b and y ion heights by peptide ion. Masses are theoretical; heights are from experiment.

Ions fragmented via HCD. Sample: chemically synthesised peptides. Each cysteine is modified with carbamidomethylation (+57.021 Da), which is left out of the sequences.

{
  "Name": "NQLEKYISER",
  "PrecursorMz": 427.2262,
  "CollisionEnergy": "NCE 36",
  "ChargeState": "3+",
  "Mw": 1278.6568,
  "mz": [924.479, 795.436, 667.341, 504.278, 398.222, 391.194, 356.193, 304.162, 243.109, 175.119],
  "y": [7, 15, 54, 50, 6, 100, 3, 7, 11, 32],
  "assignment": ["y7", "y6", "y5", "y4", "y6++", "y3", "b3", "y2", "b2", "y1"]
}

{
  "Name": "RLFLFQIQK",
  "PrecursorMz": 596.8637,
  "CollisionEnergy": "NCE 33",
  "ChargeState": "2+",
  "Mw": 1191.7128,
  "mz": [1046.615, 918.556, 805.472, 776.466, 677.413, 663.382, 530.345, 516.314, 417.261, 403.240, 388.255, 339.210, 275.171, 270.192, 147.113],
  "y": [28, 52, 100, 2, 48, 2, 40, 4, 7, 6, 9, 7, 17, 2, 26],
  "assignment": ["b8", "b7", "b6", "y6", "b5", "y5", "b4", "y4", "b3", "b6++", "y3", "b5++", "y2", "b2", "y1"]
}

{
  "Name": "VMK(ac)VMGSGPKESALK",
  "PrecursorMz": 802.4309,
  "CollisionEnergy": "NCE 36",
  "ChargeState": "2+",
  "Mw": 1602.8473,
  "mz": [1373.746, 1203.640, 1104.572, 973.531, 916.510, 829.478, 772.456, 547.309, 500.290, 418.266, 401.222, 260.197, 231.116, 147.113],
  "y": [4, 25, 54, 34, 11, 13, 14, 3, 11, 4, 100, 3, 13, 17],
  "assignment": ["y13", "y12", "y11", "y10", "y9", "y8", "y7", "y5", "b4", "y4", "b3", "y2", "b2", "y1"]
}

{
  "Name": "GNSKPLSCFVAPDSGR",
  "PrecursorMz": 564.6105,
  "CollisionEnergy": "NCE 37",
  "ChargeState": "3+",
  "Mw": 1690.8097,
  "mz": [1095.489, 1090.535, 1008.457, 991.467, 848.426, 844.398, 701.358, 684.367, 602.289, 597.336, 531.252, 434.199, 387.199, 319.172, 301.648, 266.130, 259.104, 232.140, 175.119, 172.072],
  "y": [2, 2, 2, 16, 9, 21, 36, 5, 84, 5, 100, 27, 2, 76, 4, 42, 4, 3, 13, 8],
  "assignment": ["y10", "b10", "y9", "b9", "y8", "b8", "y7", "b7", "y6", "b6", "y5", "y4", "b4", "y3", "y6++", "y5++", "b3", "y2", "y1", "b2"]
}

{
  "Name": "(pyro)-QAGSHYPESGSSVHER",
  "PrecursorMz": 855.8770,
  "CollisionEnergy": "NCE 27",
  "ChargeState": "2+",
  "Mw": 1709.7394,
  "mz": [1536.635, 1270.533, 1247.565, 1084.502, 987.449, 940.380, 858.406, 853.348, 771.374, 764.842, 736.332, 714.353, 692.816, 627.252, 624.286, 464.189, 441.220, 304.162, 175.119],
  "y": [2, 1, 19, 100, 2, 1, 7, 4, 3, 1, 2, 1, 6, 49, 3, 43, 4, 2, 4],
  "assignment": ["b15", "b13", "y11", "y10", "y9", "b9", "y8", "b8", "y7", "y14++", "y13++", "y6", "y12++", "b6", "y11++", "b5", "y3", "y2", "y1"]
}

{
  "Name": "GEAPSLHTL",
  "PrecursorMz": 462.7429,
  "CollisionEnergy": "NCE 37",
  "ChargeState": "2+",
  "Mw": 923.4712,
  "mz": [738.414, 667.377, 570.325, 483.293, 370.208, 334.192, 258.108, 233.150, 187.071, 132.102],
  "y": [4, 14, 14, 4, 28, 21, 4, 8, 100, 6],
  "assignment": ["y7", "y6", "y5", "y4", "y3", "y6++", "b3", "y2", "b2", "y1"]
}